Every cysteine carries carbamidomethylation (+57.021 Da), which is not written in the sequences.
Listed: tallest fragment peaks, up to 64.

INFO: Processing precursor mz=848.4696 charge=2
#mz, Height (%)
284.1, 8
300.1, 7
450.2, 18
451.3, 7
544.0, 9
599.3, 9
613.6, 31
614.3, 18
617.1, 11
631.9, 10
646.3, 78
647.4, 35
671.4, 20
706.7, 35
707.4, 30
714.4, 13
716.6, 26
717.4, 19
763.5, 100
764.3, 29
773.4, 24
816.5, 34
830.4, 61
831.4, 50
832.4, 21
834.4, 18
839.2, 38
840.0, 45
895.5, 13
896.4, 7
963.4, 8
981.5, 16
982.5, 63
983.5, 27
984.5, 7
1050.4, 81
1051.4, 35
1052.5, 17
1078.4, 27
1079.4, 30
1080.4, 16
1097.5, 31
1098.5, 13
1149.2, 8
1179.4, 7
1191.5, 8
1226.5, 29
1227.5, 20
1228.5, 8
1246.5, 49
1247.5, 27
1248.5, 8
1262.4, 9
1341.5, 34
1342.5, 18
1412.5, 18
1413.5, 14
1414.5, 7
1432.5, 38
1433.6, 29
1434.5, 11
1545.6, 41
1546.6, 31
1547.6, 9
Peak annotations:
284.1  b3
450.2  y3
451.3  y3 13C
599.3  b6
613.6  y10++
646.3  y5
647.4  y5 13C
671.4  y11++
706.7  y12++
763.5  y13++
773.4  b14++
839.2  precursor-H2O++
895.5  y7
896.4  y7 13C
982.5  y8
983.5  y8 13C
1050.4  b10
1051.4  b10 13C
1097.5  y9
1098.5  y9 13C
1226.5  y10
1227.5  y10 13C
1246.5  b12
1247.5  b12 13C
1341.5  y11
1342.5  y11 13C
1412.5  y12
1413.5  y12 13C
1432.5  b13
1433.6  b13 13C
1545.6  b14
1546.6  b14 13C
Candidate: GILADEDSSR(+6.02)PVWLK(+4.03) 99%
Modifications: a heavy SILAC label on R10 and a SILAC label on K15
Theoretical neutral mass: 1694.9237 Da
Mass error: +0.6 ppm
Backbone bonds with an ion: 11 of 14
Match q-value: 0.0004
Protein: Fatty acid synthase (FASN, P49327)
Position in protein: 1430-1444
Organism: Homo sapiens
Observed mass: 1694.925 Da
Order taken from the database: G1-I2, S9-R10, P11-V12

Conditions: The sample was sourced from Homo sapiens. The digesting enzyme was trypsin. Spectra from LTQ Orbitrap Velos. Expect fragment mass errors of up to 0.5 m/z.